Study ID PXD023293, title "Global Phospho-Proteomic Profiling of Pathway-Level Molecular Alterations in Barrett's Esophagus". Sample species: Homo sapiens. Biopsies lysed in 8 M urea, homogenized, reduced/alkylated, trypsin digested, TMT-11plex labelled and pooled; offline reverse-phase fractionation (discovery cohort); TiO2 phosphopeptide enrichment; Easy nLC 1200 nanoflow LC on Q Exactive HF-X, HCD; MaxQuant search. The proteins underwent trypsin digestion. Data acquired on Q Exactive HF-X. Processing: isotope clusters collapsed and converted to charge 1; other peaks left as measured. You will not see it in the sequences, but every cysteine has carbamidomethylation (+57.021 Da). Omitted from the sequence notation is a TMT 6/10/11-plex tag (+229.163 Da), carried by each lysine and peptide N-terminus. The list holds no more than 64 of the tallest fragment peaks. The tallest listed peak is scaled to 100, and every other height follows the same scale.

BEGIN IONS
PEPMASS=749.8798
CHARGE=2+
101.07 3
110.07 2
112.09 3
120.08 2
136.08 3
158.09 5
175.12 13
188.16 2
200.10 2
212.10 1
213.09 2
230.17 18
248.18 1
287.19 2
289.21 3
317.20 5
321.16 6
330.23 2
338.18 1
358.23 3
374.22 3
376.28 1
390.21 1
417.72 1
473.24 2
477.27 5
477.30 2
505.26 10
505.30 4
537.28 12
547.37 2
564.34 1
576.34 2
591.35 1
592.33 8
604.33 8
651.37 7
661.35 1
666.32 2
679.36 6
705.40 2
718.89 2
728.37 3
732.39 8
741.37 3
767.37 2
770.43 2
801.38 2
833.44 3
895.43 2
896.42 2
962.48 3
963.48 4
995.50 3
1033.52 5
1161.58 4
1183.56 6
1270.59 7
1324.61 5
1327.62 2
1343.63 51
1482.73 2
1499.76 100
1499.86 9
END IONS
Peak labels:
  175.12 y1
  338.18 y2
  537.28 y4
  666.32 y5
  767.37 y6
  895.43 y7
  317.20 b1
  374.22 b2
  505.26 b3
  604.33 b4
  732.39 b5
  833.44 b6
  962.48 b7
  1033.52 b8
  1161.58 b9
  158.09 y1-17
  321.16 y2-17
  289.21 a1
  477.27 a3
  576.34 a4
  101.07 immonium Q
  112.09 immonium R-17
  136.08 immonium Y
  230.17 intact tag
Sequence: SGMVQTEAQYR (99%)
Backbone bonds with an ion: 10 of 10
From protein: Tyrosine-protein phosphatase non-receptor type 11 (PTPN11, Q06124)
Position in protein: 502-512
Protein's organism: Homo sapiens
Observed mass: 1497.745 Da
Order not fixed by the main ion series: none